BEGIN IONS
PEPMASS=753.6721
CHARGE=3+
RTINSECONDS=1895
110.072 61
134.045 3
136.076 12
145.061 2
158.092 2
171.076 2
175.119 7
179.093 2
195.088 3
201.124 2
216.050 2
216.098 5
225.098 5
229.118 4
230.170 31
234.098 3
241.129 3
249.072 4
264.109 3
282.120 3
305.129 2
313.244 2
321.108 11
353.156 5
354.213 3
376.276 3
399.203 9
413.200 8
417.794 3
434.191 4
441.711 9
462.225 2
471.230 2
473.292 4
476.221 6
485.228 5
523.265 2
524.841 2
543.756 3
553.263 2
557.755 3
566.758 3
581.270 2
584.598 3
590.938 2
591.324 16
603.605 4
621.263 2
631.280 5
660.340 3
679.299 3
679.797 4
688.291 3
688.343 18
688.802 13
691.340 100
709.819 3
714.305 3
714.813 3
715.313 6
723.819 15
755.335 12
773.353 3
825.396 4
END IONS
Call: (tmt)-DDK(succ)HGSYENAVHSGALDD, 80%
Observed mass: 2257.994 Da
Matched peaks: imm H 110.07; y1 134.05; imm Y 136.08; internal-SGA 216.10; cleaved tag 230.17; y2 249.07; internal-HGS-H2O 264.11; internal-HGS 282.12; internal-HSGA 353.16; b4^2 413.20; b5^2 441.71; b6-H2O^2 476.22; b6^2 485.23; b7-H2O^2 557.76; b7^2 566.76; b8^2 631.28; a3 660.34; b9-H2O^2 679.30; b9-H2O^2 iso1 679.80; y7 714.31; b10-H2O^2 714.81; b10-NH3^2 715.31; b10^2 723.82; b11^2 773.35; b4 825.40

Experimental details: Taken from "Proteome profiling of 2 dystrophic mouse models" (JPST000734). The biological material was derived from Mus musculus. Sample conditions: strain: C57BL/6 background; material: tibialis anterior muscle; health: mixed: healthy and Duchenne muscular dystrophy models; time: 16 weeks of age; multiplexed genotypes: wild type, mdx, mdx52 (3 mice each); fraction: IEF fraction 13. The protease used was trypsin. Setup: Q Exactive, HCD.